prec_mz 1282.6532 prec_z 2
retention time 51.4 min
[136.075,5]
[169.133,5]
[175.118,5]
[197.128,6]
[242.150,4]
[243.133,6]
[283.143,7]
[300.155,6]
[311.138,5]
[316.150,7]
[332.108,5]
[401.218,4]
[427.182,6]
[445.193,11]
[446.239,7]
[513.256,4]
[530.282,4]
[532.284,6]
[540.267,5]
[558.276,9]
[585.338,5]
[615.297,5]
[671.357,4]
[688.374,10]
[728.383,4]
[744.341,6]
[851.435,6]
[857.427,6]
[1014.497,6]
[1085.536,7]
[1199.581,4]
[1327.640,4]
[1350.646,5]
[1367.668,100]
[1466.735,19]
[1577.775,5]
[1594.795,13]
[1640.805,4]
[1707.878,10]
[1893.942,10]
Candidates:
1. IESDLLGELQVPANAYYGVQTQR, probability 0.99
Elemental formula: C113H178N30O38; Monoisotopic mass: 2563.2918 Da; Precursor mass error: +0.0 ppm; Matched intensity: 85%; Bond coverage: 16 of 22; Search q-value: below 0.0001
Interpreted peaks:
m/z 175.118: y1
m/z 532.284: y4
m/z 688.374: y6
m/z 851.435: y7
m/z 1014.497: y8
m/z 1085.536: y9
m/z 1199.581: y10
m/z 1367.668: y12
m/z 1466.735: y13
m/z 1594.795: y14
m/z 1707.878: y15
m/z 1893.942: y17
m/z 243.133: b2
m/z 445.193: b4
m/z 558.276: b5
m/z 671.357: b6
m/z 728.383: b7
m/z 857.427: b8
m/z 1350.646: y12-NH3
m/z 1577.775: y14-NH3
m/z 427.182: b4-H2O
m/z 540.267: b5-H2O
m/z 530.282: a5
m/z 169.133: internal VP-CO
m/z 197.128: internal VP
m/z 242.150: internal LQ
m/z 300.155: internal LGE
m/z 316.150: internal SDL
m/z 332.108: internal ESD
m/z 136.075: immonium Y

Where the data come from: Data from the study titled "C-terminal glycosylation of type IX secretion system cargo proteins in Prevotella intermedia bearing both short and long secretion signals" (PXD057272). The analysed material came from Prevotella intermedia ATCC 25611 = DSM 20706. Protease for the digest: trypsin. The experiment used Orbitrap Fusion Lumos as its mass spectrometer.